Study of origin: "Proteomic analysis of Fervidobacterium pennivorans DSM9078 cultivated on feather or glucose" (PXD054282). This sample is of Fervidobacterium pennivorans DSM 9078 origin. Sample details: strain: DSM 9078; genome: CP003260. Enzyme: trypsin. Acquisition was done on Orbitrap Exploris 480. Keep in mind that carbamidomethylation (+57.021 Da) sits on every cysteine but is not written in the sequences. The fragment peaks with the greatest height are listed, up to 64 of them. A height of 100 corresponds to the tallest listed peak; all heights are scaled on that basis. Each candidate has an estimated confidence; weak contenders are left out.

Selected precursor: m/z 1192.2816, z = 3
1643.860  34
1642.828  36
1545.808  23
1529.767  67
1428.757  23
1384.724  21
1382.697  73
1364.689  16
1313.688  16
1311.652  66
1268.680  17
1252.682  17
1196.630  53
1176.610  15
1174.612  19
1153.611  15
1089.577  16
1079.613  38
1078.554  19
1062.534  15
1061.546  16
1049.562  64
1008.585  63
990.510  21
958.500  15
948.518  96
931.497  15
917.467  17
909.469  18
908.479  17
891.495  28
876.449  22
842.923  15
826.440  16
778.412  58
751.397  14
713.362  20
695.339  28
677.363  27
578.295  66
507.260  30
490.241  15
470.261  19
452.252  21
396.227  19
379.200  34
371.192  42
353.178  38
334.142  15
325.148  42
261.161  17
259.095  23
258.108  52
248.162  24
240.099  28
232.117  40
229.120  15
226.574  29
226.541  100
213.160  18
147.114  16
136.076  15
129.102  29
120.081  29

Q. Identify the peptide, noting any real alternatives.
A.
  EQLVNELTETFKNSSLVLFADFTGLTVAQMTK (0.99)

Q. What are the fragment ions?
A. {"120.081": "imm(F)", "129.102": "y1-H2O", "147.114": "y1", "213.160": "internal-LV", "240.099": "b2-H2O", "248.162": "y2", "258.108": "b2", "261.161": "internal-LF", "334.142": "internal-FAD", "353.178": "b3-H2O", "371.192": "b3", "379.200": "y3", "452.252": "b4-H2O", "470.261": "b4", "507.260": "y4", "578.295": "y5", "677.363": "y6", "695.339": "b6-H2O", "778.412": "y7", "826.440": "b7", "891.495": "y8", "909.469": "b8-H2O", "917.467": "b16(2+)", "931.497": "y9-NH3", "948.518": "y9", "1049.562": "y10", "1196.630": "y11", "1311.652": "y12", "1364.689": "y13-H2O", "1382.697": "y13", "1529.767": "y14", "1642.828": "y15"}

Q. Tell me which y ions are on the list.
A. y1, y2, y3, y4, y5, y6, y7, y8, y9, y10, y11, y12, y13, y14 and y15.

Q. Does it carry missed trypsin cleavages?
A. 1 in total, after K12.

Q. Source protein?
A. Large ribosomal subunit protein uL10 (rplJ, H9UF11), residues 8 to 39.